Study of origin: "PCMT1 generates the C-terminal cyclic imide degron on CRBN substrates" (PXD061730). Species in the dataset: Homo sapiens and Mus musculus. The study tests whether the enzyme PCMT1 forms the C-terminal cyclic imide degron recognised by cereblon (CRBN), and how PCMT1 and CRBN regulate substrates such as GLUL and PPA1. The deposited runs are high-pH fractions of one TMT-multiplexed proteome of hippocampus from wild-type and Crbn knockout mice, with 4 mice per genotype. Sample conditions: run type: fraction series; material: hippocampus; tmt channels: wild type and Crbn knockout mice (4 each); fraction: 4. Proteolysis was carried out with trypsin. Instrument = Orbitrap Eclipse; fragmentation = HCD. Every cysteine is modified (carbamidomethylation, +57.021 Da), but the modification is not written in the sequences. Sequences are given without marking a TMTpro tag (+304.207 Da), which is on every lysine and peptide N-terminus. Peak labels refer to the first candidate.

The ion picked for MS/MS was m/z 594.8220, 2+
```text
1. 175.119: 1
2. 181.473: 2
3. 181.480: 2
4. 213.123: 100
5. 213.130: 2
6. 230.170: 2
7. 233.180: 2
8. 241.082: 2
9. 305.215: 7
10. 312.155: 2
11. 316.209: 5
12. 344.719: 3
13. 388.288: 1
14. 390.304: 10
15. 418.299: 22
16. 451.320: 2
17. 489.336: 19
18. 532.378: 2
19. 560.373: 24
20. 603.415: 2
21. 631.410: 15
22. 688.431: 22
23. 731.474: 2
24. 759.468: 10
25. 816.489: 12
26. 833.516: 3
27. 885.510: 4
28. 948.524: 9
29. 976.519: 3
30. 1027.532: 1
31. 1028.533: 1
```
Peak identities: 213.123 is y2, 305.215 is intact tag, 390.304 is a1, 418.299 is b1, 489.336 is b2, 532.378 is a3, 560.373 is b3, 603.415 is a4, 631.410 is b4, 688.431 is b5, 731.474 is a6, 759.468 is b6, 816.489 is b7, 948.524 is a8, 976.519 is b8
First choice: IAAAGAGCPP (almost certain, 99%)
Calculated monoisotopic mass: 1187.6293 Da
Error: +0.1 ppm
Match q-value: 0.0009
From protein: Monoglyceride lipase (Mgll, O35678)
Species: Mus musculus
Precursor neutral mass: 1187.629 Da
Order not shown by the fragments: none